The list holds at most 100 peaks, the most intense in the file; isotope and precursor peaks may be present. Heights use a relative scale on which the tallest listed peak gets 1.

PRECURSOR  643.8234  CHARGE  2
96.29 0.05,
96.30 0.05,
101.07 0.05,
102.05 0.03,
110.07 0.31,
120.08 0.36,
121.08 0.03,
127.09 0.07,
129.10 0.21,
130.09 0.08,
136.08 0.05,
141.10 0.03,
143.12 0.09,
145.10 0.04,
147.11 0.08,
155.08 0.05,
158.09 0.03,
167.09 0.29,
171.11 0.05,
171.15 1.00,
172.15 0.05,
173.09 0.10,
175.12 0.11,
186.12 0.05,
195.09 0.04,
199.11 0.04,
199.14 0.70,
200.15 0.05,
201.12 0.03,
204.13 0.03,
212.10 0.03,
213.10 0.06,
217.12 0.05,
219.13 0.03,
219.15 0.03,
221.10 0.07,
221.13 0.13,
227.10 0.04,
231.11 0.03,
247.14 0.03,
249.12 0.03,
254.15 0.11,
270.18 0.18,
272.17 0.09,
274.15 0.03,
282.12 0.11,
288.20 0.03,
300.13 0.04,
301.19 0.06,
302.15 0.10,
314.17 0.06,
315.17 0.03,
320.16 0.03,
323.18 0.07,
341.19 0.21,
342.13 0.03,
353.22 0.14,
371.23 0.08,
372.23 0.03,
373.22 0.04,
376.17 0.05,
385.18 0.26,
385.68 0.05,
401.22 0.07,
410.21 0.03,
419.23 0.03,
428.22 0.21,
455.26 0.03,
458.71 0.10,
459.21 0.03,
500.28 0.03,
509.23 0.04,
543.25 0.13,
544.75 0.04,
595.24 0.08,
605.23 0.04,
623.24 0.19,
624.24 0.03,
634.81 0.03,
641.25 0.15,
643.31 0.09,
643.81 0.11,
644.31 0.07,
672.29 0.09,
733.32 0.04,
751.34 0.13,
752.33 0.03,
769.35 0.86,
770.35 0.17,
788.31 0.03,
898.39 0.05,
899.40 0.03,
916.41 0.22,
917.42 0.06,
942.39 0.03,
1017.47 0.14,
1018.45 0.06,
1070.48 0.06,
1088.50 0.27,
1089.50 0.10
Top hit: VVATFPEDSH[Carbamidomethyl]K (confidence 0.75)
Precursor neutral mass: 1285.632 Da
Ion assignments: E immonium = 102.05, H immonium = 110.07, F immonium = 120.08, F immonium iso1 = 121.08, y1-H2O = 129.10, y1-NH3 = 130.09, internal VA-CO = 143.12, internal AT-CO = 145.10, y1 = 147.11, internal AT-H2O = 155.08, internal VA = 171.11, a2 = 171.15, a2 iso1 = 172.15, internal AT = 173.09, internal PE-CO = 199.11, b2 = 199.14, b2 iso1 = 200.15, internal TF-CO = 221.13, internal PE = 227.10, internal TF-H2O = 231.11, internal TF = 249.12, b3 = 270.18, internal SH[Carbamidomethyl] = 282.12, y2-H2O = 323.18, y2 = 341.19, internal PED = 342.13, b4-H2O = 353.22, b4 = 371.23, y6-H2O²⁺ = 376.17, y6²⁺ = 385.18, y6²⁺ iso1 = 385.68, y3-H2O = 410.21, internal VATF = 419.23, y3 = 428.22, y7²⁺ = 458.71, y7²⁺ iso1 = 459.21, b5-H2O = 500.28, y8²⁺ = 509.23, y4 = 543.25, y9²⁺ = 544.75, internal PEDSH[Carbamidomethyl] = 623.24, internal PEDSH[Carbamidomethyl] iso1 = 624.24, y5 = 672.29, y6-H2O = 751.34, y6 = 769.35, y6 iso1 = 770.35, y7 = 916.41, y7 iso1 = 917.42, y8 = 1017.47, y9-H2O = 1070.48, y9 = 1088.50, y9 iso1 = 1089.50

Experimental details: Sampled organism(s): Escherichia coli. For digestion, trypsin was used. Fragment spectra were generated by HCD and measured on Q Exactive.